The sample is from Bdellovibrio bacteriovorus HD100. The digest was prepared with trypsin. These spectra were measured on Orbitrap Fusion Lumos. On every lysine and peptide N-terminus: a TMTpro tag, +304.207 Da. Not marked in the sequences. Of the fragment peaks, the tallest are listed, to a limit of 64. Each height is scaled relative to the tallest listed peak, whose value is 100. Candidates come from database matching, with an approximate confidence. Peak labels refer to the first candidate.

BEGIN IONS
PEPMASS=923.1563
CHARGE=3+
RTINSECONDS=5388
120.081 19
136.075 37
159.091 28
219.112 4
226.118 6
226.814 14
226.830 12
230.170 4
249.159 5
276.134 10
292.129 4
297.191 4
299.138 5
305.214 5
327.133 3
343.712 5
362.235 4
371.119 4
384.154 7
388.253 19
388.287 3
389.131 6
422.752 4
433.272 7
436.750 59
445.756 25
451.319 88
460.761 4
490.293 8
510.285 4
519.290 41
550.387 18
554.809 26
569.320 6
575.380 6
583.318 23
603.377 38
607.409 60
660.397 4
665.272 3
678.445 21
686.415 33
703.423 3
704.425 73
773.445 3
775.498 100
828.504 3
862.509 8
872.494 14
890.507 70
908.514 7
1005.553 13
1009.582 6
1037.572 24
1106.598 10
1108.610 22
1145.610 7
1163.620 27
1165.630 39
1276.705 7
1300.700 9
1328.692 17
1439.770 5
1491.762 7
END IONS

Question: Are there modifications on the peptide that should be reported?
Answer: No modification to report.

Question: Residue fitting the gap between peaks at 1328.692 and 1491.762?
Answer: It works out to 163.070, which fits tyrosine (Y) (residue mass 163.063).

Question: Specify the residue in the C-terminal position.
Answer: Lysine (K)

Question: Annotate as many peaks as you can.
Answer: y1+ +K = 451.319, y2+ +V = 550.387, y3+ +G = 607.409, y4+ +A = 678.445, y5+ +P = 775.498, y5++ = 388.253, y7+ +DD = 1005.553, y8+ +T = 1106.598, y9+ +G = 1163.620, y10+ +L = 1276.705, y11+ +Y = 1439.770, b1+ +G = 362.235, b2+ +A = 433.272, b3+ +G = 490.293, b4+ +L = 603.377, b5+ +T = 704.425, b6+ +W = 890.507, b7+ +F = 1037.572, b8+ +A = 1108.610, b9+ +G = 1165.630, b10+ +Y = 1328.692, b11+ +Y = 1491.762, y9-H2O+ = 1145.610, b5-H2O+ = 686.415, b6-H2O+ = 872.494, a4+ = 575.380, a6+ = 862.509, a7+ = 1009.582, a10+ = 1300.700, internal-FA = 219.112, internal-PAG = 226.118, internal-FAG = 276.134, internal-AGY = 292.129, internal-YY-CO = 299.138, internal-YY = 327.133, internal-GYY = 384.154, internal-GTDD = 389.131, F immonium = 120.081, Y immonium = 136.075, W immonium = 159.091, intact tag = 305.214

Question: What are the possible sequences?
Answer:
1) GAGLTWFAGYYLGTDDPAGVK - confident

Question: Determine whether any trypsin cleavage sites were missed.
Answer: Missed cleavages: none.

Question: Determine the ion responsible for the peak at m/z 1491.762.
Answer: For m/z 1491.762, the assignment is b11+: the first 11 residues (GAGLTWFAGYY), charge 1+.

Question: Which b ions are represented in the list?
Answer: b1, b2, b3, b4, b5, b6, b7, b8, b9, b10 and b11.

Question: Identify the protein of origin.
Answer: Porin (Bd0425, Q6MQN6), residues 198 to 218.